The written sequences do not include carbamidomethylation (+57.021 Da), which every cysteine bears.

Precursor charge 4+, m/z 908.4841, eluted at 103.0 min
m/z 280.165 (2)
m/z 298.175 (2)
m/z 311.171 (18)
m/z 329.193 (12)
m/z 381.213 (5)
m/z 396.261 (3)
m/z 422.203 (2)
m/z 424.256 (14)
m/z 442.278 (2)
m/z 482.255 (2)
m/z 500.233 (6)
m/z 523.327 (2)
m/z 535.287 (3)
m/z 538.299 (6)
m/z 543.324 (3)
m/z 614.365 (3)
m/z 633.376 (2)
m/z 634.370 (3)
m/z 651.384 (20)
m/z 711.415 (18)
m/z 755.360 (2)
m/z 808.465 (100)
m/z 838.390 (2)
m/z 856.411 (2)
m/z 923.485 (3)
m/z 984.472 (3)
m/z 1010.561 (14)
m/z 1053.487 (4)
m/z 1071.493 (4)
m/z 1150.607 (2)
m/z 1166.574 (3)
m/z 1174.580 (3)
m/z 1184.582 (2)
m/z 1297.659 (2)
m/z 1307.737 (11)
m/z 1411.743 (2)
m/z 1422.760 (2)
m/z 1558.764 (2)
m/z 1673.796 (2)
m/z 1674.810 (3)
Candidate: VQPNVIPLSSDPSATQSLLNFDPSLTTPPATIPGR
Estimated probability: 90%
Mods: none | Calculated mass: 3629.8941 Da | Mass error: +3.6 ppm | Protein match: Amidase domain-containing protein (SMACR_00188, A0A8S9A6J7) | Organism: Sordaria macrospora | Order not shown by the fragments: V1-V5, P7-D11, P12-F21, P23-L25, P33-R35
Fragment annotation:
internal PLS-H2O	280.165
internal PLS	298.175
internal PNV	311.171
y(3)	329.193
b(4)-NH3	422.203
internal PNVI	424.256
y(4)	442.278
internal PLSSD	500.233
b(5)	538.299
y(5)	543.324
y(6)	614.365
b(6)-H2O	633.376
b(6)	651.384
y(7)	711.415
y(8)	808.465
y(10)	1010.561
b(11)	1150.607
y(13)	1307.737
y(14)	1422.760

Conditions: Sampled organism(s): Sordaria macrospora. Experimental condition: strain: R19027 (wild type); genotype: wild type; genome: PRJNA391581; material: mycelium; time: 7 days; medium: BMM liquid medium; method: trypsin digestion, pH 8. The sample was digested using trypsin.